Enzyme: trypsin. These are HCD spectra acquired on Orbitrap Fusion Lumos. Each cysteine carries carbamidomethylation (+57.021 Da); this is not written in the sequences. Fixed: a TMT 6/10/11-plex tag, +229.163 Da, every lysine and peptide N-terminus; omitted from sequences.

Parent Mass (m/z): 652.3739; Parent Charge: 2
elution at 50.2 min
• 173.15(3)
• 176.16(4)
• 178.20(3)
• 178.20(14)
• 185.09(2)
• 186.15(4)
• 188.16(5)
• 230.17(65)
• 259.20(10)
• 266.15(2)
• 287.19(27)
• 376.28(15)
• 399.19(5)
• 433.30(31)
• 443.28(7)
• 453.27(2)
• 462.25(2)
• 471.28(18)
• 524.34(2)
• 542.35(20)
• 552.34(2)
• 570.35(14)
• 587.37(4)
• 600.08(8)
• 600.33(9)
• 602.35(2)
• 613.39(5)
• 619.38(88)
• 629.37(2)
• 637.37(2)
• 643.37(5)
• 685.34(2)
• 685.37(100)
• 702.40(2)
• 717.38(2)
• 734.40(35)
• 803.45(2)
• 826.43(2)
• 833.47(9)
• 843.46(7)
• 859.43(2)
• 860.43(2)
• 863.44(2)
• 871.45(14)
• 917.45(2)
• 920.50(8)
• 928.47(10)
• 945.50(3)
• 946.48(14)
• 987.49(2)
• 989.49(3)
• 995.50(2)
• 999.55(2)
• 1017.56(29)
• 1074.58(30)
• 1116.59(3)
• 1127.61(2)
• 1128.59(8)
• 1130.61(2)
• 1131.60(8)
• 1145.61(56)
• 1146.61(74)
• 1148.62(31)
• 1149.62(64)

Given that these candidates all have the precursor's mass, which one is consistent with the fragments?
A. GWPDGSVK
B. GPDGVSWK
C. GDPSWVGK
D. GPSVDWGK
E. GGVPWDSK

D

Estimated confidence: 99%
Assignments:
mz,ion
185.09,int PS
230.17,intact tag
259.20,a1
287.19,b1
376.28,y1
399.19,int PSVD
433.30,y2
443.28,a3
453.27,b3-H2O
471.28,b3
542.35,a4
552.34,b4-H2O
570.35,b4
602.35,y3-NH3
619.38,y3
643.37,precursor-H2O^2
685.37,b5
717.38,y4-NH3
734.40,y4
833.47,y5
843.46,a6
871.45,b6
920.50,y6
928.47,b7
999.55,y7-H2O
1017.56,y7